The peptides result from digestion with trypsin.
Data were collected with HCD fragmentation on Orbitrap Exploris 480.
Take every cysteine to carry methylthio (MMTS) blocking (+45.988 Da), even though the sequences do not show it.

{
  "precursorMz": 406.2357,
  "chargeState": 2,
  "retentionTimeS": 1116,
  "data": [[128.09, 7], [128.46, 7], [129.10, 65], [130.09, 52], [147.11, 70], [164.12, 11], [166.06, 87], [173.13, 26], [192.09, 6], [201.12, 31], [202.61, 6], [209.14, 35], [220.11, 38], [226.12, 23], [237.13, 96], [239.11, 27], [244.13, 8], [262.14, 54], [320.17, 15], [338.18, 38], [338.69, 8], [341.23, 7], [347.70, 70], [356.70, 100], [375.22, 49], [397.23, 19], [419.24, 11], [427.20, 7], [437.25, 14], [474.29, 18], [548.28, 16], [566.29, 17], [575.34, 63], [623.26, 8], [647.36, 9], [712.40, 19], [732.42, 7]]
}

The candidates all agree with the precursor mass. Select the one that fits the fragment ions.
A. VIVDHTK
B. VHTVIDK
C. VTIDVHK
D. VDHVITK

Answer B: VHTVIDK.

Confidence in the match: 99%
Peak annotations: 129.10 -> y_1-H2O, 130.09 -> y_1-NH3, 147.11 -> y_1, 173.13 -> internal-TV-CO, 201.12 -> internal-TV, 209.14 -> a_2, 237.13 -> b_2, 239.11 -> internal-HT, 244.13 -> y_2-H2O, 262.14 -> y_2, 320.17 -> b_3-H2O, 338.18 -> b_3, 347.70 -> y_6-H2O^2, 356.70 -> y_6^2, 375.22 -> y_3, 397.23 -> prec-H2O^2, 419.24 -> b_4-H2O, 437.25 -> b_4, 474.29 -> y_4, 575.34 -> y_5, 712.40 -> y_6